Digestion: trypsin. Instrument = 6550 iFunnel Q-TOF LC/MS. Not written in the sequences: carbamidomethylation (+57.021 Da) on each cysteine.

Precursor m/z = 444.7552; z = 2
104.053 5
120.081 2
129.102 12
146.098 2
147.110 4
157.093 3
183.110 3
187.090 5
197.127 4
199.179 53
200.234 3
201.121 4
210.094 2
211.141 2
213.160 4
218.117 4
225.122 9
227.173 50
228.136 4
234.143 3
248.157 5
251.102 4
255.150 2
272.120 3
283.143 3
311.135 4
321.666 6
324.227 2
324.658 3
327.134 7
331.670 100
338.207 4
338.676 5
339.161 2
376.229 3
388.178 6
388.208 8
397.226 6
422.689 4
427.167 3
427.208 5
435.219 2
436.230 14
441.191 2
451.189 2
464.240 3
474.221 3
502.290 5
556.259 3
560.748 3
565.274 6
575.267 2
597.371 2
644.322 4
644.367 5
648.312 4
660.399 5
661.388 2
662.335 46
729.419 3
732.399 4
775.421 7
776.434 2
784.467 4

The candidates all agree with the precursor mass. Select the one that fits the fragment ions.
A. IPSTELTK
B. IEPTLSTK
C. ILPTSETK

Answer: C

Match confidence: very high
What each peak is: 129.10 = y1-18, 147.11 = y1, 199.18 = a2, 211.14 = internal LP, 227.17 = b2, 248.16 = y2, 283.14 = y5^2, 324.23 = b3, 331.67 = y6^2, 388.21 = y7^2, 464.24 = y4, 565.27 = y5, 644.32 = y6-18, 662.34 = y6, 775.42 = y7